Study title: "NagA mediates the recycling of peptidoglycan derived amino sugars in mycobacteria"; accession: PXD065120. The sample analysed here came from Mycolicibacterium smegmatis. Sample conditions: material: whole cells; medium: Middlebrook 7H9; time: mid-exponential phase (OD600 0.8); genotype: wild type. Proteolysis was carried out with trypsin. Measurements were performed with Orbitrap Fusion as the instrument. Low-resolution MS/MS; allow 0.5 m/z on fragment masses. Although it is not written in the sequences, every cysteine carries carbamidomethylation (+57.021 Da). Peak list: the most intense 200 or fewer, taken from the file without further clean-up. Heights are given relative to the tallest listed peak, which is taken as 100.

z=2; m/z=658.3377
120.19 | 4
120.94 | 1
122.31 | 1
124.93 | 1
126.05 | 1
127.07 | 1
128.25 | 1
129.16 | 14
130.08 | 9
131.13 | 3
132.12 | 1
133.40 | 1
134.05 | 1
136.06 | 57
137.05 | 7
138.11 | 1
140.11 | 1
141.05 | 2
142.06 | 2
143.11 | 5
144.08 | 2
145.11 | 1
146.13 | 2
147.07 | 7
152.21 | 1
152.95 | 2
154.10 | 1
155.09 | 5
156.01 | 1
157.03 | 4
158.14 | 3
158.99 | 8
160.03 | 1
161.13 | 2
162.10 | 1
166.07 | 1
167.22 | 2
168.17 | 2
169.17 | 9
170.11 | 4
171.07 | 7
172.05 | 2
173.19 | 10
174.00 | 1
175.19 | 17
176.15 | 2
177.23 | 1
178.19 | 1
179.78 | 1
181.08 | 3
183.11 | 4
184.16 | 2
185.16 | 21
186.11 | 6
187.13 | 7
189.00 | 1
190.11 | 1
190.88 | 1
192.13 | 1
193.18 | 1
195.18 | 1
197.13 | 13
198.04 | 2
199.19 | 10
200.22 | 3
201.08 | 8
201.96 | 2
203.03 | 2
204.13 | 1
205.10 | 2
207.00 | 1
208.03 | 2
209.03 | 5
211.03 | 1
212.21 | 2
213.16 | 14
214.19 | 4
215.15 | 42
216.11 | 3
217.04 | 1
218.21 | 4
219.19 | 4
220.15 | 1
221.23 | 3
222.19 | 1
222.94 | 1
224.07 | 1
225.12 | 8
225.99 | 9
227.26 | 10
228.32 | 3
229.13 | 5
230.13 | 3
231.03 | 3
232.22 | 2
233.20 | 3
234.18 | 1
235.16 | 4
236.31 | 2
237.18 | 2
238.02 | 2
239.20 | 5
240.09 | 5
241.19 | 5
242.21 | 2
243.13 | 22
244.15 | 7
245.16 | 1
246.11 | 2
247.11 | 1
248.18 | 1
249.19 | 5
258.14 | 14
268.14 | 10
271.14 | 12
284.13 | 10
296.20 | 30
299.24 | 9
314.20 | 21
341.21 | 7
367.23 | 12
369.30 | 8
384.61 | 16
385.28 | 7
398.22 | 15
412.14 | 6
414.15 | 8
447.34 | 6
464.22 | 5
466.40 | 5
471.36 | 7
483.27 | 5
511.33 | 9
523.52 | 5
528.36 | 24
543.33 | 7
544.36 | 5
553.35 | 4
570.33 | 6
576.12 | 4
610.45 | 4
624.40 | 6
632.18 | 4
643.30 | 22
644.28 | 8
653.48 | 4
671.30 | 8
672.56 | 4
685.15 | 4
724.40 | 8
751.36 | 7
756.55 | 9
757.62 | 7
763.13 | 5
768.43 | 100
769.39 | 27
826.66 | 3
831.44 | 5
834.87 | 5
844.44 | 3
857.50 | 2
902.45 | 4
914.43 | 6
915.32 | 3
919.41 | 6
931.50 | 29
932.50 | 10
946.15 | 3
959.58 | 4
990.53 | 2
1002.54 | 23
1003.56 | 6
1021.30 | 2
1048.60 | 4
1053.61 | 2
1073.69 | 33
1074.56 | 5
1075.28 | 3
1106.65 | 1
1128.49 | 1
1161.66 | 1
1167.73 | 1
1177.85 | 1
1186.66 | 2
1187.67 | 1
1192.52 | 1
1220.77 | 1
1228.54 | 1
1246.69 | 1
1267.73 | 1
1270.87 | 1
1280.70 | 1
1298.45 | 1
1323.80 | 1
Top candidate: ELAAYPTFTFR, probability 99%
Elemental formula: C63H90N14O17
Calculated mass: 1314.6608 Da
Precursor mass error: +0.0 ppm
Intensity explained: 43%
Bonds covered: 7 of 10
Protein match: FAD-dependent pyridine nucleotide-disulfide oxidoreductase (MSMEI_0652, I7FDY6)
Taxon: Mycolicibacterium smegmatis
Neutral mass: 1314.661 Da
Peak labels:
120.19	immonium F
136.06	immonium Y
175.19	y1
215.15	a2
225.12	b2-H2O
243.13	b2
296.20	b3-H2O
314.20	b3
367.23	b4-H2O
385.28	b4
528.36	y9-H2O++
553.35	y4-NH3
570.33	y4
671.30	y5
751.36	y6-NH3
768.43	y6
769.39	y6 M+1
914.43	y7-NH3
915.32	y7-NH3 M+1
931.50	y7
932.50	y7 M+1
1002.54	y8
1003.56	y8 M+1
1073.69	y9
1074.56	y9 M+1